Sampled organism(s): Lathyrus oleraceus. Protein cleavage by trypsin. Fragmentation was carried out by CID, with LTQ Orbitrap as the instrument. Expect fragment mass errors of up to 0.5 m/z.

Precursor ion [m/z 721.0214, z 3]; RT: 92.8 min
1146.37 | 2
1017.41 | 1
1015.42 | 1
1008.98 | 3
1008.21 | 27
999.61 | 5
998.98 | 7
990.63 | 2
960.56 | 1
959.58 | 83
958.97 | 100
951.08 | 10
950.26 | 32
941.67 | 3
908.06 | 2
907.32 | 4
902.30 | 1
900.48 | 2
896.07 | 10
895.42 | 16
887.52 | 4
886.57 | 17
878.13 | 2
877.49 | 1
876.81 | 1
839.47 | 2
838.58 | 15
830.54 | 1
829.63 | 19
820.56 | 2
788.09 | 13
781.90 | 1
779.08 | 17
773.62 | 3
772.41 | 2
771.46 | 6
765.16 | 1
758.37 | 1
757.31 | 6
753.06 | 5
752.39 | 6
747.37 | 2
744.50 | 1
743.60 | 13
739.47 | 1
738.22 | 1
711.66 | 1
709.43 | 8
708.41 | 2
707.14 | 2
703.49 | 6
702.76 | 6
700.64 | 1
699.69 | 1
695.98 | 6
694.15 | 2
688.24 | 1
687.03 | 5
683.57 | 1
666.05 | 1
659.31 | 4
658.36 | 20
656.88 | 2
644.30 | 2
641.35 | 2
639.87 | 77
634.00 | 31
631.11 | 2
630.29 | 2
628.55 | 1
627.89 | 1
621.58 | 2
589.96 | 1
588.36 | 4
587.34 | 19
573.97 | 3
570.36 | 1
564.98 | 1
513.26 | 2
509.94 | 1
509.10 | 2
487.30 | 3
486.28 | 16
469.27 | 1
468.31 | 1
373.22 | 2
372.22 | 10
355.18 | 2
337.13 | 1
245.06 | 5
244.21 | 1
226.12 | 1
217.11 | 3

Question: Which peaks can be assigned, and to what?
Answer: 217.11: a2 | 245.06: b2 | 372.22: y3 | 373.22: y3 isotope | 486.28: y4 | 487.30: y4 isotope | 573.97: b10^2 | 587.34: y5 | 588.36: y5 isotope | 634.00: y17-H2O^3 or y17-NH3^3 | 639.87: y17^3 | 658.36: y6 | 659.31: y6 isotope | 695.98: b12^2 | 702.76: y12^2 | 743.60: b13-H2O^2 | 752.39: b13^2 | 757.31: b7 | 758.37: b7 isotope | 771.46: y7 | 772.41: y7 isotope | 779.08: b14-H2O^2 | 788.09: b14^2 | 829.63: b15-H2O^2 | 838.58: b15^2 | 886.57: b16-H2O^2 | 895.42: b16^2 | 900.48: y8 | 950.26: y17-H2O^2 | 958.97: y17^2 | 998.98: b18-H2O^2 | 1008.21: b18^2

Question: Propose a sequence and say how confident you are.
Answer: LMPEKGTPEYDELATNPQK
Match confidence: 0.98